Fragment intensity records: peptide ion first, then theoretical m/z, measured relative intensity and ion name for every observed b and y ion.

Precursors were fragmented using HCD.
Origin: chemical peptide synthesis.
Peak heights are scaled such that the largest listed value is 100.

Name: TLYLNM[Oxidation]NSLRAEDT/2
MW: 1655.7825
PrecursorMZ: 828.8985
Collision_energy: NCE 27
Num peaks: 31
120.066 5 y1
215.139 100 b2
235.092 17 y2
364.135 4 y3
378.202 87 b3
435.172 6 y4
491.286 11 b4
526.737 2 y9 2+
583.759 14 y10 2+
591.273 35 y5
611.816 6 b10 2+
640.301 11 y11 2+
647.335 6 b11 2+
704.357 16 y6
711.856 9 b12 2+
721.833 37 y12 2+
752.365 5 b6
769.369 11 b13 2+
778.375 3 y13 2+
791.389 20 y7
866.408 1 b7
905.432 32 y8
953.440 1 b8
1052.468 24 y9
1066.524 1 b9
1166.511 70 y10
1222.625 10 b10
1279.595 38 y11
1293.662 4 b11
1422.705 4 b12
1442.658 26 y12

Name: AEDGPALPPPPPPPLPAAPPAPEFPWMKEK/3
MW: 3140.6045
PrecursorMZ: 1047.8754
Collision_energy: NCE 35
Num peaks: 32
147.113 7 y1
201.087 12 b2
276.155 17 y2
373.135 7 b4
404.250 33 y3
470.188 13 b5
535.291 28 y4
541.225 41 b6
596.297 17 y9 2+
654.309 61 b7
680.342 10 y11 2+
721.370 8 y5
728.868 100 y12 2+
751.362 11 b8
818.423 82 y6
848.415 15 b9
848.432 15 y15 2+
953.500 9 y17 2+
965.491 30 y7
1002.027 50 y18 2+
1050.553 72 y19 2+
1099.079 67 y20 2+
1139.573 6 b12
1147.606 65 y21 2+
1191.587 42 y9
1196.132 11 y22 2+
1244.658 9 y23 2+
1262.624 13 y10
1359.677 30 y11
1456.729 99 y12
1527.766 11 y13
1695.856 23 y15

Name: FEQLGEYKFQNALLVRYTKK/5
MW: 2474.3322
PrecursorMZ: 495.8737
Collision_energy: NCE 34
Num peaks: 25
147.113 92 y1
275.208 8 y2
277.118 63 b2
397.748 15 y6 2+
405.177 100 b3
454.290 96 y7 2+
494.293 3 y12 3+
510.832 78 y8 2+
518.261 15 b4
536.991 12 y13 3+
539.319 6 y4
546.350 24 y9 2+
575.282 7 b5
591.345 17 y14 3+
603.372 17 y10 2+
653.367 11 y16 3+
667.401 12 y11 2+
695.420 8 y5
704.325 4 b6
740.935 34 y12 2+
794.488 13 y6
804.983 6 y13 2+
867.388 5 b7
907.572 15 y7
1020.656 6 y8

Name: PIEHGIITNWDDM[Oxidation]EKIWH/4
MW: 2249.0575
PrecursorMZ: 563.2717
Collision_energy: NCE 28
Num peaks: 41
156.077 100 y1
211.144 8 b2
239.126 13 b4 2+
267.637 29 b5 2+
292.171 2 y4 2+
324.179 58 b6 2+
340.187 9 b3
342.156 27 y2
380.721 25 b7 2+
425.854 1 y9 3+
430.210 9 y6 2+
431.245 13 b8 2+
455.240 11 y3
463.868 2 y10 3+
477.246 10 b4
487.724 18 y7 2+
488.267 6 b9 2+
497.550 5 y11 3+
534.267 65 b5
545.237 33 y8 2+
581.306 6 b10 2+
583.335 7 y4
637.633 6 y15 3+
638.277 52 y9 2+
647.351 89 b6
680.648 4 y16 3+
695.298 43 y10 2+
712.378 6 y5
718.342 10 y17 3+
745.822 70 y11 2+
760.435 21 b7
802.364 20 y12 2+
859.413 5 y6
861.483 3 b8
887.417 3 y14 2+
954.962 2 b16 2+
974.440 5 y7
975.526 4 b9
1089.467 8 y8
1275.546 3 y9
1389.589 1 y10

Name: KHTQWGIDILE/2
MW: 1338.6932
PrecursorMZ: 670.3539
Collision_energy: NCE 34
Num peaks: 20
148.060 36 y1
261.145 55 y2
266.161 14 b2
341.177 1 b5 2+
367.209 6 b3
369.688 5 b6 2+
374.229 1 y3
426.230 9 b7 2+
483.743 100 b8 2+
489.255 1 y4
495.267 7 b4
540.285 15 b9 2+
596.827 2 b10 2+
681.347 9 b5
738.368 9 b6
851.452 13 b7
966.479 58 b8
1079.563 38 b9
1192.647 3 b10
1211.605 1 y10